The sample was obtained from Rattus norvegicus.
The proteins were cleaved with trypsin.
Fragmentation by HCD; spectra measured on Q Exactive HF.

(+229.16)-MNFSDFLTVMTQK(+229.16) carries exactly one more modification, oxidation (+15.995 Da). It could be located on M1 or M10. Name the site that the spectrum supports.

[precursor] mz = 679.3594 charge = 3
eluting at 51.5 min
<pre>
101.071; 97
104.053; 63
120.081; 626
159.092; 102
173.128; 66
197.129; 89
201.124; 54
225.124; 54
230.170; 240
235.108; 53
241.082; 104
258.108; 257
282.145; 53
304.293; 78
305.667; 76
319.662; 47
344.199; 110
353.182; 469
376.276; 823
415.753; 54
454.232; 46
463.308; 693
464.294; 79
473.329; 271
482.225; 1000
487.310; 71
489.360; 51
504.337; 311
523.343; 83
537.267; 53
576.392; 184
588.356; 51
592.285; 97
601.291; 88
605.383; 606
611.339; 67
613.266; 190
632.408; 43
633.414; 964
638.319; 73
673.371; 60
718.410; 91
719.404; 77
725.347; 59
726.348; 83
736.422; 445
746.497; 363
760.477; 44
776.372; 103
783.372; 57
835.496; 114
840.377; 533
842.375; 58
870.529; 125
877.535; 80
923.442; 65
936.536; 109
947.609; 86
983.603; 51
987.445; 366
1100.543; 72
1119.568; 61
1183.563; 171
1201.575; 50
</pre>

(+229.16)-M(+15.99)NFSDFLTVMTQK(+229.16), with M1 as the site. Fits M1, not M10: y(4) at 736.422, b(5) at 840.377 and b(6) at 987.445.

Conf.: 0.99
Assignments:
101.071 immonium Q
104.053 immonium M
120.081 immonium F
230.170 cleaved tag
376.276 y(1)
487.310 y(2)-NH3
504.337 y(2)
588.356 y(3)-NH3
605.383 y(3)
638.319 b(3)
718.410 y(4)-H2O
719.404 y(4)-NH3
725.347 b(4)
736.422 y(4)
835.496 y(5)
840.377 b(5)
923.442 b(6)-CH4SO
936.536 y(6)
987.445 b(6)
1100.543 b(7)
1183.563 b(8)-H2O
1201.575 b(8)